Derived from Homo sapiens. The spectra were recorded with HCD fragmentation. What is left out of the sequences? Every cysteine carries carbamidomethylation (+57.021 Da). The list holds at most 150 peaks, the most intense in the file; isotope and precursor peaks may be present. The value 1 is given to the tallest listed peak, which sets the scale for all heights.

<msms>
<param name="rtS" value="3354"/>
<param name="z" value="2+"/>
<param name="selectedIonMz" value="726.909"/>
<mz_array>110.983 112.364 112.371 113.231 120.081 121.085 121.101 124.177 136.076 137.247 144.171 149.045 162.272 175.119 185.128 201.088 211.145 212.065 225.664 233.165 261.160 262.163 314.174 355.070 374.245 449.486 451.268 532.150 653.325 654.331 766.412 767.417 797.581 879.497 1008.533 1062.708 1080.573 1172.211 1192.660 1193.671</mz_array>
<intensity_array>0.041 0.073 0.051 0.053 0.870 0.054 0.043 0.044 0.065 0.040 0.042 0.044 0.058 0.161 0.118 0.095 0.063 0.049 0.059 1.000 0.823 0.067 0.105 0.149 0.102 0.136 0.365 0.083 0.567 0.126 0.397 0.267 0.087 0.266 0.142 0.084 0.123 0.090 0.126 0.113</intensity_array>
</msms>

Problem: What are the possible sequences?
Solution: {"FLLAELLSDYIR": "99%"}

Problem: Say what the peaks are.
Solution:
120.081	immonium F
121.085	immonium F iso1
136.076	immonium Y
175.119	y1
185.128	int LA
201.088	int AE
233.165	a2
261.160	b2
262.163	b2 iso1
314.174	int LAE
374.245	b3
451.268	y3
653.325	y5
654.331	y5 iso1
766.412	y6
767.417	y6 iso1
879.497	y7
1008.533	y8
1192.660	y10
1193.671	y10 iso1

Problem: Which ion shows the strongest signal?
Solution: What appears at m/z 233.165 is a2, namely the first 2 residues (FL), charge 1+, minus CO.

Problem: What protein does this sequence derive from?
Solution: Sorting nexin-1 (SNX1, Q13596), residues 390 to 401.